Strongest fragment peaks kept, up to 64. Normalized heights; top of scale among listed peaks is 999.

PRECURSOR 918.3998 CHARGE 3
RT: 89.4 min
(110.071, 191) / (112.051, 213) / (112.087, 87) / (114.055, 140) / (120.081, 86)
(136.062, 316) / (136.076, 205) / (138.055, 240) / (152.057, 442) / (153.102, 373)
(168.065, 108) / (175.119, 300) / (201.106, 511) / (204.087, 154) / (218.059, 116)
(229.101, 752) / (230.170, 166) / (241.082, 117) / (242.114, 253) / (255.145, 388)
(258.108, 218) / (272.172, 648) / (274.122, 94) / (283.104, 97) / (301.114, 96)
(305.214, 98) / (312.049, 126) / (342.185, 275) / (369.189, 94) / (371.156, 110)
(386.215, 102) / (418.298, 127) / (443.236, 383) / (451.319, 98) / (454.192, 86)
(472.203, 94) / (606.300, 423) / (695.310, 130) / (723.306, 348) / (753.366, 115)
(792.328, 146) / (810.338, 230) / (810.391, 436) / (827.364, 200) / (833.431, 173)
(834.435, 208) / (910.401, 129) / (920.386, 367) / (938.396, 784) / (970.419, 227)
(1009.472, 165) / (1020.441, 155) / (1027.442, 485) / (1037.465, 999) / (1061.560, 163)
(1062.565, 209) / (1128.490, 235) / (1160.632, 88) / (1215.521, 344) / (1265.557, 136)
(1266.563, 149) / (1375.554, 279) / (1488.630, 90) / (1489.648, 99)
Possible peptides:
1. [+42.0106]-AQETNHSQVPMLC[+57.0215]STGC[+57.0215]GFYGNPR (confidence 0.99)
PTMs: acetylation on the N-terminus, carbamidomethylation on C13 and carbamidomethylation on C17
Chemical formula: C114H173N35O39S3
Calculated mass: 2752.1792 Da
Intensity explained: 75%
Precursor neutral mass: 2752.178 Da
Residues the ladder does not order: N5-H6, P10-M11
Marked peaks: 175.119 is y1; 272.172 is y2; 386.215 is y3; 443.236 is y4; 606.300 is y5; 753.366 is y6; 810.391 is y7; 970.419 is y8; 1027.442 is y9; 1128.490 is y10; 1215.521 is y11; 1375.554 is y12; 1488.630 is y13; 114.055 is b1; 242.114 is b2; 371.156 is b3; 472.203 is b4; 723.306 is b6; 810.338 is b7; 938.396 is b8; 1037.465 is b9; 1265.557 is b11; 255.145 is y2-NH3; 369.189 is y3-NH3; 454.192 is b4-H2O; 792.328 is b7-H2O; 920.386 is b8-H2O; 1020.441 is b9-NH3; 695.310 is a6; 910.401 is a8; 1009.472 is a9; 201.106 is internal PM-CO; 218.059 is internal GC[+57.0215]; 229.101 is internal PM; 258.108 is internal QE; 274.122 is internal LC[+57.0215]; 342.185 is internal PML; 110.071 is immonium H; 112.087 is immonium R-NH3; 120.081 is immonium F; 136.076 is immonium Y; 1266.563 is b11 13C

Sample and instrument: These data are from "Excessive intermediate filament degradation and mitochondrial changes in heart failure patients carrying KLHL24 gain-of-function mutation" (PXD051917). Sample species: Homo sapiens. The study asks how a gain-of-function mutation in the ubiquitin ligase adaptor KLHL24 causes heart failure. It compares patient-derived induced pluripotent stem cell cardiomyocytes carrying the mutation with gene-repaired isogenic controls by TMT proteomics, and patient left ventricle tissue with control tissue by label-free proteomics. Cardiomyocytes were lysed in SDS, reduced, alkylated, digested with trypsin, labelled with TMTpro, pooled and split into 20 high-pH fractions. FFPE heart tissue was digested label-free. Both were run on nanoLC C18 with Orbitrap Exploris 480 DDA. Cleaved with trypsin. Acquired on Orbitrap Exploris 480 with HCD.